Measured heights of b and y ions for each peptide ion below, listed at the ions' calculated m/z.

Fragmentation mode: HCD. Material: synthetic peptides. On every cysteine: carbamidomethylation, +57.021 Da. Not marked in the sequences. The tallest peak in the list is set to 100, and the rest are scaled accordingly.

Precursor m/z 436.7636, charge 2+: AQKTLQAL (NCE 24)
132.102 47 y1
200.103 49 b2
203.139 64 y2
328.198 5 b3
331.198 11 y3
335.698 21 b6^2
371.216 34 b7^2
401.245 11 y7^2
429.246 5 b4
444.282 2 y4
542.330 28 b5
545.329 6 y5
670.388 58 b6
673.424 100 y6
741.425 48 b7
801.483 5 y7

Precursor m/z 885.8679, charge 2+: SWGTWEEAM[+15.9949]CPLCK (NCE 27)
147.113 14 y1
274.119 67 b2
307.143 41 y2
331.140 25 b3
420.228 4 y3
432.188 23 b4
517.280 93 y4
670.278 17 y10^2
677.311 52 y5
749.312 13 y12^2
824.346 46 y6
842.352 11 y13^2
876.352 11 b7
895.383 70 y7
1024.426 100 y8
1153.469 96 y9
1339.548 64 y10
1440.596 23 y11
1497.617 49 y12

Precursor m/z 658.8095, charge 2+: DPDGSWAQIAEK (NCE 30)
147.113 34 y1
213.087 65 b2
276.155 30 y2
328.114 59 b3
347.193 70 y3
385.135 30 b4
423.229 2 y7^2
460.277 41 y4
472.167 38 b5
588.335 34 y5
601.296 65 y11^2
658.247 5 b6
659.372 100 y6
729.284 14 b7
845.452 77 y7
857.342 15 b8
932.484 37 y8
970.427 9 b9
989.505 63 y9
1041.464 4 b10
1104.532 54 y10
1170.506 2 b11

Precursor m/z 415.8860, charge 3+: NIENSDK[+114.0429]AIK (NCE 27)
147.113 100 y1
228.134 28 b2
260.197 43 y2
287.190 5 y4^2
331.234 43 y3
344.703 5 y5^2
388.219 12 y6^2
445.241 16 y7^2
471.220 4 b4
509.762 11 y8^2
566.304 14 y9^2
573.372 38 y4
688.399 26 y5
775.431 45 y6
889.474 24 y7
986.454 4 b8
1018.516 6 y8

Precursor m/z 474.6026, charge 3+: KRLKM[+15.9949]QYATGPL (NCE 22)
132.102 1 y1
229.155 11 y2
286.176 3 y3
518.292 3 b8^2
568.816 7 b9^2
597.327 100 b10^2
645.853 4 b11^2

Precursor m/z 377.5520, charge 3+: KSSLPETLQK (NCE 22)
147.113 12 y1
194.631 12 y3^2
216.134 10 b2
245.155 6 y4^2
257.155 15 b5^2
275.171 11 y2
303.166 17 b3
321.676 4 b6^2
358.203 75 y6^2
388.255 26 y3
416.250 100 b4
458.261 3 y8^2
489.303 61 y4
513.303 10 b5
618.346 29 y5
642.346 13 b6
715.398 21 y6
743.393 3 b7

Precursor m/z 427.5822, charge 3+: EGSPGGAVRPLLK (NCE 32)
147.113 45 y1
187.071 9 b2
260.197 16 y2
274.103 2 b3
363.255 3 y6^2
398.774 7 y7^2
427.285 24 y8^2
455.795 100 y9^2
470.334 9 y4
504.322 83 y10^2
547.838 4 y11^2
626.435 10 y5
725.503 12 y6
796.540 3 y7
853.562 13 y8
910.583 42 y9

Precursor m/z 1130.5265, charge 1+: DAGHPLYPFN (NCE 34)
133.061 1 y1
280.129 8 y2
377.182 57 y3
381.152 100 b4
478.204 24 b5
540.245 19 y4
591.289 52 b6
750.382 13 y6
754.352 42 b7
851.405 1 b8
998.473 2 b9

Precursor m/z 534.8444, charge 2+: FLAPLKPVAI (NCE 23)
132.102 14 y1
203.139 12 y2
261.160 100 b2
332.197 58 b3
369.250 43 y7^2
399.260 8 y4
404.768 48 y8^2
433.779 1 b8^2
469.297 6 b9^2
527.355 4 y5
542.334 2 b5
640.439 4 y6
737.492 100 y7
808.529 76 y8
866.550 8 b8
921.613 2 y9
937.587 13 b9

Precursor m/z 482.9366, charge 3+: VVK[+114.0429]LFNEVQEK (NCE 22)
147.113 2 y1
199.144 21 b2
252.145 2 y4^2
276.155 4 y2
277.687 2 b4^2
351.221 4 b5^2
373.688 6 y6^2
404.214 14 y3
408.242 4 b6^2
441.282 4 b3
447.222 5 y7^2
472.764 6 b7^2
503.282 33 y4
503.764 3 y8^2
522.298 1 b8^2
554.366 7 b4
624.833 100 y9^2
632.325 23 y5
674.367 21 y10^2
701.434 7 b5
746.368 31 y6
815.477 3 b6
893.436 9 y7
944.520 4 b7
1006.520 2 y8

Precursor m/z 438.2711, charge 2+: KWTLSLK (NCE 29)
147.113 32 y1
260.197 10 y2
315.182 4 b2
347.229 17 y3
460.313 11 y4
529.313 2 b4
561.361 56 y5
616.345 6 b5
729.429 15 b6
747.440 100 y6

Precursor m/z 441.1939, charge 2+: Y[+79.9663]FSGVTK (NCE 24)
147.113 10 y1
248.160 24 y2
347.229 3 y3
391.105 16 b2
404.250 17 y4
478.137 5 b3
491.282 100 y5
535.159 2 b4
634.227 2 b5
638.351 16 y6
735.275 2 b6